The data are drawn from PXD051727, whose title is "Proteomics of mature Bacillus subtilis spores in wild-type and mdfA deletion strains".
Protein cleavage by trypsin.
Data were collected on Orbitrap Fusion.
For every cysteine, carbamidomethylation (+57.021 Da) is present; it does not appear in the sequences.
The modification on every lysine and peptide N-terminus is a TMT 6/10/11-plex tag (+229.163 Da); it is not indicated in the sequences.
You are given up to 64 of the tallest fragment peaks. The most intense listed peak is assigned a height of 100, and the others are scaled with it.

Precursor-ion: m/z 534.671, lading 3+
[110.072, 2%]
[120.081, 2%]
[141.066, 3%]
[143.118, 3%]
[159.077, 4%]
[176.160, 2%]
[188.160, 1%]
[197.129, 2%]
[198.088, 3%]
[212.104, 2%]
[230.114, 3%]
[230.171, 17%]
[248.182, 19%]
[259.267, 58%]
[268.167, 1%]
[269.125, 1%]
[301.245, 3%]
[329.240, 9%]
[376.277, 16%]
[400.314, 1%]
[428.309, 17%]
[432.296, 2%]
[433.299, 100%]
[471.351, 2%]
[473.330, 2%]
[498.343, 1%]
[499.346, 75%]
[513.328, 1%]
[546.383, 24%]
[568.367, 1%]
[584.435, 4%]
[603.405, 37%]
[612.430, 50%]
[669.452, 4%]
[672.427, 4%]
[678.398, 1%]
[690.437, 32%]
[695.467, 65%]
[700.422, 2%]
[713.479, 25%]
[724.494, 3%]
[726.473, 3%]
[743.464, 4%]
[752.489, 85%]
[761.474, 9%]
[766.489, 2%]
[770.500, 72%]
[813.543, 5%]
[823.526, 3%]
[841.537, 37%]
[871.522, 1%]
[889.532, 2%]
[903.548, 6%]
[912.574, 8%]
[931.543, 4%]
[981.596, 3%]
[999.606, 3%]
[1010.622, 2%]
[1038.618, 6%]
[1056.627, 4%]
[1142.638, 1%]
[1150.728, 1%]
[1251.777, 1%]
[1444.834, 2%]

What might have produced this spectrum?
#1 VVAITGAASGLGK - very high

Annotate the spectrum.
141.066  int TG-H2O
159.077  int TG
212.104  int TGA-H2O
230.114  int TGA
230.171  intact tag
301.245  a1
329.240  b1
376.277  y1
400.314  a2
428.309  b2
433.299  y2
471.351  a3
499.346  b3
546.383  y3
584.435  a4
603.405  y4
612.430  b4
672.427  y5-H2O
690.437  y5
695.467  b5-H2O
713.479  b5
743.464  y6-H2O
752.489  b6-H2O
761.474  y6
770.500  b6
813.543  a7
823.526  b7-H2O
841.537  b7
871.522  y8-H2O
889.532  y8
912.574  b8
981.596  b9-H2O
999.606  b9
1038.618  b10-H2O
1056.627  b10

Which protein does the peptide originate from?
Glucose 1-dehydrogenase (gdh, P12310), residues 9 to 21.